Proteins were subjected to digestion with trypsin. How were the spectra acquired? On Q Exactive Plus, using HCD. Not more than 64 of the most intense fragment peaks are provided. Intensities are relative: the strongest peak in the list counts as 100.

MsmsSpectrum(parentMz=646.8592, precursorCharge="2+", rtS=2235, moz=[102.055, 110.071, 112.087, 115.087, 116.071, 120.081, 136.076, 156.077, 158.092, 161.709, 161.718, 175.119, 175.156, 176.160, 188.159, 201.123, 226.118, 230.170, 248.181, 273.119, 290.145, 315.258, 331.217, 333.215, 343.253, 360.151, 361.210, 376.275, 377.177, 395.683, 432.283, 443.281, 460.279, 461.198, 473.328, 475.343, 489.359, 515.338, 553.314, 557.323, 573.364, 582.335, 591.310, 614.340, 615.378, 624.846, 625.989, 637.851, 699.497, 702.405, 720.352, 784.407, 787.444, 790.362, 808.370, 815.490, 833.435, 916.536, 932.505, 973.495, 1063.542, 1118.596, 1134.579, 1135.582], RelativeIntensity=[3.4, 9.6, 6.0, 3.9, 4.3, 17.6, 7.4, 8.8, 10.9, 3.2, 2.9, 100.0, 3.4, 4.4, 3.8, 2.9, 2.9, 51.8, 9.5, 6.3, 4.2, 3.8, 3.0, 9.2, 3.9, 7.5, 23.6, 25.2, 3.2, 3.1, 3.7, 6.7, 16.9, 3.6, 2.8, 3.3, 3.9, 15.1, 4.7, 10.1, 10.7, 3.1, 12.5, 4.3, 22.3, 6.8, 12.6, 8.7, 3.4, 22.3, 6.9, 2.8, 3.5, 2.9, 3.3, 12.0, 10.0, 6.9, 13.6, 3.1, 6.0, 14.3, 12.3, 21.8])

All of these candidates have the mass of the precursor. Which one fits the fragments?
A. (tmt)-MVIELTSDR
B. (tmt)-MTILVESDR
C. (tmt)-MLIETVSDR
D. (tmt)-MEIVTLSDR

A, sequence (tmt)-MVIELTSDR.

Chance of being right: 0.99
Interpreted peaks:
175.119	y1
290.145	y2
377.177	y3
591.310	y5
720.352	y6
833.435	y7
932.505	y8
361.210	b1
460.279	b2
573.364	b3
702.405	b4
815.490	b5
916.536	b6
1118.596	b8
158.092	y1-NH3
273.119	y2-NH3
360.151	y3-NH3
461.198	y4-NH3
333.215	a1
432.283	a2
637.851	precursor-H2O++
102.055	immonium E
112.087	immonium R-NH3
230.170	intact tag